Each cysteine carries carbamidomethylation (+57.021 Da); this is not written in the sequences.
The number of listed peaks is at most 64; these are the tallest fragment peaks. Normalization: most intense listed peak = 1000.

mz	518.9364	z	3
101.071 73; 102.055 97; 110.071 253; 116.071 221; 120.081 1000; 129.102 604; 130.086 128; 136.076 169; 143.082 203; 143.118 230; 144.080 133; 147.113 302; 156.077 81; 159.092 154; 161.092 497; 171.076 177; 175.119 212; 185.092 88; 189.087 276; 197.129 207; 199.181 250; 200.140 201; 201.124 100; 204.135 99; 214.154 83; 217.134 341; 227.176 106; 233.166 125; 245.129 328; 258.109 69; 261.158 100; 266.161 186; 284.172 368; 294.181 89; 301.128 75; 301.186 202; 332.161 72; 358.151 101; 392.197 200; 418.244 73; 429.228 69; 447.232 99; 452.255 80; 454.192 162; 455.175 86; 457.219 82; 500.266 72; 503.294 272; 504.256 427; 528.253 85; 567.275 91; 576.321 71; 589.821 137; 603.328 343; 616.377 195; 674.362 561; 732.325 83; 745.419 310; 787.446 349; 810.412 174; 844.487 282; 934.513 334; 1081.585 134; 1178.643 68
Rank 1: TSTSPFFLAVGYHK - 99%
Modified residues: none | Monoisotopic mass: 1553.7878 Da | Precursor error: -0.3 ppm | Matched intensity: 63% | Backbone bonds with an ion: 11 of 13 | Precursor neutral mass: 1553.787 Da
Peak identities:
110.071	H immonium
120.081	F immonium
129.102	y1-H2O+
130.086	y1-NH3+
136.076	Y immonium
147.113	y1+
161.092	a2+
171.076	b2-H2O+
185.092	int. SP
189.087	b2+
217.134	int. PF-CO
233.166	int. FL-CO
245.129	int. PF
261.158	int. FL
266.161	y2-H2O+
284.172	y2+
301.128	int. YH
332.161	int. SPF
358.151	int. GYH
392.197	int. PFF
429.228	y3-H2O+
447.232	y3+
457.219	int. VGYH
504.256	y4+
576.321	int. PFFLA
589.821	y10++
603.328	y5+
674.362	y6+
787.446	y7+
934.513	y8+
1081.585	y9+
1178.643	y10+

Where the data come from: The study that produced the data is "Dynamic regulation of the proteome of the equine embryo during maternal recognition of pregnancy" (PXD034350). Material from Equus caballus was analysed. Sample details: material: embryo (conceptus). Digestion: trypsin. Spectra were recorded on Q Exactive HF using HCD fragmentation.